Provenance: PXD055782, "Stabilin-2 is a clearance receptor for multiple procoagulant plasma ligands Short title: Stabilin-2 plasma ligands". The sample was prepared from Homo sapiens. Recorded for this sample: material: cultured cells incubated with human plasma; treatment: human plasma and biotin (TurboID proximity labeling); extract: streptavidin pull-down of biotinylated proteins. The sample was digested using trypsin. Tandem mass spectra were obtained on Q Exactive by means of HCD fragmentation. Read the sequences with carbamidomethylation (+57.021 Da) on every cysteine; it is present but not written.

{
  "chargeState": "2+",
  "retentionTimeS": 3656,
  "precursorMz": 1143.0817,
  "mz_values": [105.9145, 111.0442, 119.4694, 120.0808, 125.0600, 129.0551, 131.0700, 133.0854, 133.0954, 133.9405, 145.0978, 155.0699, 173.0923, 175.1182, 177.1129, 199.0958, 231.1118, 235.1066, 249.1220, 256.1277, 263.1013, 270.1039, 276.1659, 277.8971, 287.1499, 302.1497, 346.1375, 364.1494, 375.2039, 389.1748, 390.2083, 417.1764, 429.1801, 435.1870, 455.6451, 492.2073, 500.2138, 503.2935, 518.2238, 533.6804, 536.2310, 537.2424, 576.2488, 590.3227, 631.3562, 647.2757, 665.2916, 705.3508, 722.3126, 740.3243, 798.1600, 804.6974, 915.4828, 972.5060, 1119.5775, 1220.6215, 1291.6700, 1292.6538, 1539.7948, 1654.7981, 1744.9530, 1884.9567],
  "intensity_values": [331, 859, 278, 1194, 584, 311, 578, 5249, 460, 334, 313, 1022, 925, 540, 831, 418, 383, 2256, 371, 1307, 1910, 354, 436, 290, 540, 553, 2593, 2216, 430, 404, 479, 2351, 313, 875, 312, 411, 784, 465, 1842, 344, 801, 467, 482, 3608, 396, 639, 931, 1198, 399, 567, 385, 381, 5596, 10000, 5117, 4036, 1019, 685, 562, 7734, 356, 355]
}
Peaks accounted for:
m/z 175.1182: y1
m/z 276.1659: y2
m/z 390.2083: y3
m/z 503.2935: y4
m/z 590.3227: y5
m/z 705.3508: y6
m/z 915.4828: y8
m/z 972.5060: y9
m/z 1119.5775: y10
m/z 1220.6215: y11
m/z 1291.6700: y12
m/z 1654.7981: y15
m/z 145.0978: TA-CO internal
m/z 173.0923: TA internal
m/z 231.1118: FT-H2O internal
m/z 235.1066: DF-CO internal
m/z 249.1220: FT internal
m/z 263.1013: DF internal
m/z 302.1497: FGP internal
m/z 346.1375: DFT-H2O internal
m/z 364.1494: DFT internal
m/z 435.1870: DFTA internal
m/z 120.0808: imm(F)
Rank 1: FAHFKDFTATFGPLDSLNTR
Reliability: strong
Modifications: none; Chemical formula: C106H153N27O30; Intensity explained: 66%; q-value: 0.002; Protein: Pyruvate carboxylase, mitochondrial (PC, P11498); Location: 1017-1036; Protein's organism: Homo sapiens; Specificity: one end was not made by the enzyme; Residues the ladder does not order: F1-K5, D6-T8, P13-L14